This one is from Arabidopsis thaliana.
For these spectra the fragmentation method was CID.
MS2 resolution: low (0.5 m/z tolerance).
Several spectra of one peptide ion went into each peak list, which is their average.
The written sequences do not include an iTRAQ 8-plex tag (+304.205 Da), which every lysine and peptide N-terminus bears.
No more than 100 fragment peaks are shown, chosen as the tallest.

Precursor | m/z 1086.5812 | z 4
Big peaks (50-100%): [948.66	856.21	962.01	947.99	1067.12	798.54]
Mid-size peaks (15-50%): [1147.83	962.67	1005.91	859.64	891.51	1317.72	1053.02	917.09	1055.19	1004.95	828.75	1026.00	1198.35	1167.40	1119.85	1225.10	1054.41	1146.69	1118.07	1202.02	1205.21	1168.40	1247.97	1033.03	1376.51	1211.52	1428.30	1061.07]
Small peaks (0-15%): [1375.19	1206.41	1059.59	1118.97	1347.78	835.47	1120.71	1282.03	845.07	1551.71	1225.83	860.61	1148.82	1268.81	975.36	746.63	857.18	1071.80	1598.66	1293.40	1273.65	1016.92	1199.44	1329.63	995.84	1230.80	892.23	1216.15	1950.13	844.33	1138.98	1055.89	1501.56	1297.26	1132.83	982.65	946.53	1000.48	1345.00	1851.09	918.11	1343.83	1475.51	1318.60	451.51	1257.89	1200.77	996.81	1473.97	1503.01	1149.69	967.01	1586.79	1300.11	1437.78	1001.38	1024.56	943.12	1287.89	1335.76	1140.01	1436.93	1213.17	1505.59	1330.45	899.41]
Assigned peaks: 1268.81: y11, 899.41: y13 2+, 947.99: y14 2+, 1205.21: y19 2+, 746.63: b5, 859.64: b6, 946.53: b7, 1257.89: b10, 1053.02: b18 2+, 1225.10: b21 2+, 1273.65: b22 2+, 1586.79: b25 2+, 1216.15: b21-H2O 2+, 860.61: b6 isotope
Likeliest peptide: VASIALSPN(+0.98)VSAQIFMGLMVNPPKPGDISYDQFAR
How sure: 55%
Next best: VASIALSPNVSAQ(+0.98)IFMGLMVNPPKPGDISYDQFAR - 25%; VASIALSPNVSAQIFMGLMVN(+0.98)PPKPGDISYDQFAR - 10%
The fragments leave the site open.
Protein: Glutamate--glyoxylate aminotransferase 1 (GGAT1, Q9LR30); Location: 320-354; Taxon: Arabidopsis thaliana